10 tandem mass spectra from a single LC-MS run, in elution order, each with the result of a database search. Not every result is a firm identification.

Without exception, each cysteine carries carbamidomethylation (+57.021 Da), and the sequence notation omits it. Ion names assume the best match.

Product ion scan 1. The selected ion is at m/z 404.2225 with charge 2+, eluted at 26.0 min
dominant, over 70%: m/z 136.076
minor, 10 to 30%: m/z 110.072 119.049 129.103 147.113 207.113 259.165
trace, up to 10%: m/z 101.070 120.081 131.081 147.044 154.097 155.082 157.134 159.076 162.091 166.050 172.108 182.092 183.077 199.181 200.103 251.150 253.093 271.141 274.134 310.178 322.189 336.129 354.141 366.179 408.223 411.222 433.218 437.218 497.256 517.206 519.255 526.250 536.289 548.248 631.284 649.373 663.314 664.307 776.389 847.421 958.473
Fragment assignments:
mz,ion
101.070,immonium Q
120.081,immonium F
129.103,y1-H2O
131.081,a2
147.113,y1
159.076,b2
408.223,y4
519.255,y5-NH3
536.289,y5
649.373,y6
Shortlist:
1. SALQGGFK (medium)

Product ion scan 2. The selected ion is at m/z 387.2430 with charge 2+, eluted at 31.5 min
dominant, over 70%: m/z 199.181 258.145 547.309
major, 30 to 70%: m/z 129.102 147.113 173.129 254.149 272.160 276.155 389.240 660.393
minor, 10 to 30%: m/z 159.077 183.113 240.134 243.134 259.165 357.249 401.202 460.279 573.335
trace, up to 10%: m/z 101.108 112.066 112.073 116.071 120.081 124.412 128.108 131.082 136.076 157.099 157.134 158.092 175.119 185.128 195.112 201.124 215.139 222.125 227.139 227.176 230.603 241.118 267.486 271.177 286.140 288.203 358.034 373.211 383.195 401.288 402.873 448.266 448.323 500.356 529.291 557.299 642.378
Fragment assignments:
mz,ion
101.108,immonium K
129.102,y1-H2O
131.082,internal-SA-CO
147.113,y1
157.134,internal-AL-CO
159.077,internal-SA
173.129,internal-LS-CO
183.113,internal-LS-H2O
185.128,internal-AL
199.181,a2
201.124,internal-LS
215.139,internal-LE-CO
227.176,b2
243.134,internal-LE
254.149,internal-LSA-H2O
258.145,y2-H2O
272.160,internal-LSA
276.155,y2
389.240,y3
401.202,internal-SALE
460.279,y4
547.309,y5
642.378,y6-H2O
660.393,y6
Shortlist:
1. ILSALEK (medium)
2. LLSALEK (very low)
The I/L forms fit the peaks equally well.

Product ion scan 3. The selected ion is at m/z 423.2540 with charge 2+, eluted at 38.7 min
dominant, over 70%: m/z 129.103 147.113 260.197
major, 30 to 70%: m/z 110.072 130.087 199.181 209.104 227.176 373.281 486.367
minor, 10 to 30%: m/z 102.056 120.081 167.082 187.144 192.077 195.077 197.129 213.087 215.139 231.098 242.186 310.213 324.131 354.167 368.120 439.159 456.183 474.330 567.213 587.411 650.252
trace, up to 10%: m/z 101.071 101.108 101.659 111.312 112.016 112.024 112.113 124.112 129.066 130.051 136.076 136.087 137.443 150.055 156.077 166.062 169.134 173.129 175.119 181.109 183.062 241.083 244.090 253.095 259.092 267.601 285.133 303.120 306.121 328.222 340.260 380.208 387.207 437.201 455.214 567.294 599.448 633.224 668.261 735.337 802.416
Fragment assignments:
mz,ion
101.108,immonium K
102.056,a1
129.103,y1-H2O
130.087,y1-NH3
147.113,y1
231.098,a2
241.083,b2-H2O
242.186,y2-H2O
259.092,b2
260.197,y2
310.213,internal-LTL-H2O
328.222,internal-LTL
354.167,b3-H2O
373.281,y3
455.214,b4-H2O
474.330,y4
587.411,y5
Shortlist:
1. EELTLLK (fairly high)
Elemental formula: C38H68N8O13; Bonds covered: 5 of 6; Residues the ladder does not order: none
Probably co-isolated: AHDDQTLLIIK, 3+, precursor 422.91. Ions: b2 209.104, b3 324.131, b4 439.159, y4 486.367, b5 567.213, y5 599.448, b6 668.261

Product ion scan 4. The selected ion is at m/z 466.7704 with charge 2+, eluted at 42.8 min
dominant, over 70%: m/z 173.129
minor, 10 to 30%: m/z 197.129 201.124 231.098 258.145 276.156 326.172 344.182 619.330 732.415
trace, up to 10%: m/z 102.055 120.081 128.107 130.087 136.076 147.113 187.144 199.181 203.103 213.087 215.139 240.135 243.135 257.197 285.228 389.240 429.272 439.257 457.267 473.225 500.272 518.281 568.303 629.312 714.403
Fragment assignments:
mz,ion
102.055,immonium E
130.087,y1-NH3
147.113,y1
173.129,a2
187.144,internal-LT-CO
197.129,internal-LT-H2O
201.124,b2
203.103,internal-TE-CO
213.087,internal-TE-H2O
215.139,internal-LT
231.098,internal-TE
243.135,internal-EI
258.145,y2-H2O
276.156,y2
326.172,internal-LTE-H2O
344.182,internal-LTE
389.240,y3
457.267,internal-LLTE
473.225,internal-TEIE
500.272,y4-H2O
518.281,y4
619.330,y5
714.403,y6-H2O
732.415,y6
Shortlist:
1. SLLTEIEK (fairly high)
2. SLITEIEK (very low)
The I/L forms fit the peaks equally well.
Elemental formula: C41H73N9O15; Bonds covered: 6 of 7; Residues the ladder does not order: S1-L2

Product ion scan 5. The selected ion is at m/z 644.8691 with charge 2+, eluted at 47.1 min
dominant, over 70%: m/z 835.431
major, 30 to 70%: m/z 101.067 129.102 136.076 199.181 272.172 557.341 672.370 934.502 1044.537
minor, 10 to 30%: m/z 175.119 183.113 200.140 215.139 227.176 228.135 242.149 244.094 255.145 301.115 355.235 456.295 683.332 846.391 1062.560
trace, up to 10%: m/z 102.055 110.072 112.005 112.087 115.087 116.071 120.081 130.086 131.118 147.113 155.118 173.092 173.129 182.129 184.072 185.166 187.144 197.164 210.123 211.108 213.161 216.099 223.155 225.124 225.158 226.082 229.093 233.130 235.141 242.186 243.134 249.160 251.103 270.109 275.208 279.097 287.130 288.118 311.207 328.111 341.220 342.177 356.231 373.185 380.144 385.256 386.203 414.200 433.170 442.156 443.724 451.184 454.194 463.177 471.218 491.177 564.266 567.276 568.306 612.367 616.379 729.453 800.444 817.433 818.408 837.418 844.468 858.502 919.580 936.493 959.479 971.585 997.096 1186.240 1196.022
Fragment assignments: -
Shortlist: none found
Several fragments fit a peptide of similar m/z: KINPDDYILELNNIKK, 3+, precursor 644.03. Ions: y1 147.113, b2 242.186, y2 275.208, b3 356.231, b5 568.306, y5 616.379, b6 683.332, y7 858.502, b8 959.479, y8 971.585

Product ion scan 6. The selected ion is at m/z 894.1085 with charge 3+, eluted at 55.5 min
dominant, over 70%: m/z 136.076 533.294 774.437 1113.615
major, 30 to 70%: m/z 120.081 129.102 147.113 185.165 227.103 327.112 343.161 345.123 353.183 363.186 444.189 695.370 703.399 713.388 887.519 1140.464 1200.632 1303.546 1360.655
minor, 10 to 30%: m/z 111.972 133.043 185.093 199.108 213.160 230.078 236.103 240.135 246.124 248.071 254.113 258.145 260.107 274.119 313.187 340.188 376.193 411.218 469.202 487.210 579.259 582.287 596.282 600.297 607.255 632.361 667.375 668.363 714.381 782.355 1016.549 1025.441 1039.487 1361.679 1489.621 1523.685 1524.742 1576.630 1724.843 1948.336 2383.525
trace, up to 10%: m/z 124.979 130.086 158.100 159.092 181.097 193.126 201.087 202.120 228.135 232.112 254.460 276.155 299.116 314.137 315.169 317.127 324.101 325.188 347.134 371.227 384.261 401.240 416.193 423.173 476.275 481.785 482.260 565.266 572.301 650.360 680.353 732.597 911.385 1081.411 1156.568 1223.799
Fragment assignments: -
Shortlist: no reliable match
Several fragments fit a peptide of similar m/z: EKNDIIPSCVYCSPEIAAVGLSEK, 3+, precursor 893.77. Ions: y1 147.113, b2 258.145, y2 276.155, y3 363.186, y5 533.294, b5 600.297, y6 632.361, y7 703.399, b6 713.388, y8 774.437, y9 887.519, y11 1113.615, b10 1156.568

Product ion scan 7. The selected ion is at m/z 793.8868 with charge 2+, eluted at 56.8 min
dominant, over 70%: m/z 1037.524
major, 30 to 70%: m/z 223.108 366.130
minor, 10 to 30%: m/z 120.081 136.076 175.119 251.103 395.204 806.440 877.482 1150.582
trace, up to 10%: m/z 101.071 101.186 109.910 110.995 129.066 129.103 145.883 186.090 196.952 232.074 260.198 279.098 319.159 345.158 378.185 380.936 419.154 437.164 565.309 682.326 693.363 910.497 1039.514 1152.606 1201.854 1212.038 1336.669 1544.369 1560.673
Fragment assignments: -
Shortlist: not identified

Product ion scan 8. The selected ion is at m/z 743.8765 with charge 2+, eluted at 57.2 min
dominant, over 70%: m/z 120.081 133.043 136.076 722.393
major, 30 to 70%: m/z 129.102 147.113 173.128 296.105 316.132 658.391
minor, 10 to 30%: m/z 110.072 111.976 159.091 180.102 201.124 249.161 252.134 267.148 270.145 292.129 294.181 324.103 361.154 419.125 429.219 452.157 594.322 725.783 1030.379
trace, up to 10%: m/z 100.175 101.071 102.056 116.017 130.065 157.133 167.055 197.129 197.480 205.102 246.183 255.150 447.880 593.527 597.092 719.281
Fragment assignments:
mz,ion
101.071,immonium Q
120.081,immonium F
129.102,y1-H2O
133.043,immonium C(cam)
136.076,immonium Y
147.113,y1
173.128,a2
201.124,b2
292.129,internal-YQ
294.181,y2
296.105,internal-CY-CO
316.132,internal-PAM[Oxidation]
324.103,internal-CY
361.154,b3
429.219,internal-IPAM[Oxidation]
452.157,internal-CYQ
658.391,y6-CH4SO
722.393,y6
Shortlist:
1. SLCYQIPAM[Oxidation]LFK (medium)

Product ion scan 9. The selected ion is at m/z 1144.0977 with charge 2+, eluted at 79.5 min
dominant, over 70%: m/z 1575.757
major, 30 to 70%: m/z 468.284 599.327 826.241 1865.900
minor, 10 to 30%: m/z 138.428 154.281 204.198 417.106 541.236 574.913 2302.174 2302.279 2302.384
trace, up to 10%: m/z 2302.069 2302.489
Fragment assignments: -
Shortlist: unknown

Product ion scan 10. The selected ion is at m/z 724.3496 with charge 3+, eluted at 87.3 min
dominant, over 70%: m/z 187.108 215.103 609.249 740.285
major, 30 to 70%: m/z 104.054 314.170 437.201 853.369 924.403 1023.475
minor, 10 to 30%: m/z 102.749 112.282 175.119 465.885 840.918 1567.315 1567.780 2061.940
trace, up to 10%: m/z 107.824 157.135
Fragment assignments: -
Shortlist: not identified

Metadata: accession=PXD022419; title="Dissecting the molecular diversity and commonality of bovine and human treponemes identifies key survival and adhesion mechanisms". The peptides result from digestion with trypsin. Measurements were performed with Q Exactive as the instrument.